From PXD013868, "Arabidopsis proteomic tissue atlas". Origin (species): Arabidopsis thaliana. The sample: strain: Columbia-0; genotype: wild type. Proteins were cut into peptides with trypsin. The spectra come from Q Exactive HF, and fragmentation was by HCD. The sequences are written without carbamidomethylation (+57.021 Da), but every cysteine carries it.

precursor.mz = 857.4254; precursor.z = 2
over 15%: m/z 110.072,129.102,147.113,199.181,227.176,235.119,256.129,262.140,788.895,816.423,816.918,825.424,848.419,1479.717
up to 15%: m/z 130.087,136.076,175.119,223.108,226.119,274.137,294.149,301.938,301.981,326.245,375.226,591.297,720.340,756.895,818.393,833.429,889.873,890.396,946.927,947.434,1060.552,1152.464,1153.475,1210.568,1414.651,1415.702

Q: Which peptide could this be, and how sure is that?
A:
1) HPSADM(ox)LLLESELDK (0.99)

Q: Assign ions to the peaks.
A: 147.113 [y1], 262.140 [y2], 375.226 [y3], 591.297 [y5], 720.340 [y6], 833.429 [y7], 1479.717 [y13], 788.895 [y14++], 235.119 [b2], 1210.568 [b11], 129.102 [y1-H2O], 130.087 [y1-NH3], 756.895 [y14-CH4SO++], 825.424 [parent-CH4SO++], 848.419 [parent-H2O++], 199.181 [LL-CO internal], 227.176 [LL internal], 256.129 [PSA internal], 110.072 [Imm-H]

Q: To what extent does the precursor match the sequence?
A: The deviation from the calculated m/z of 857.4218 is +4.2 ppm.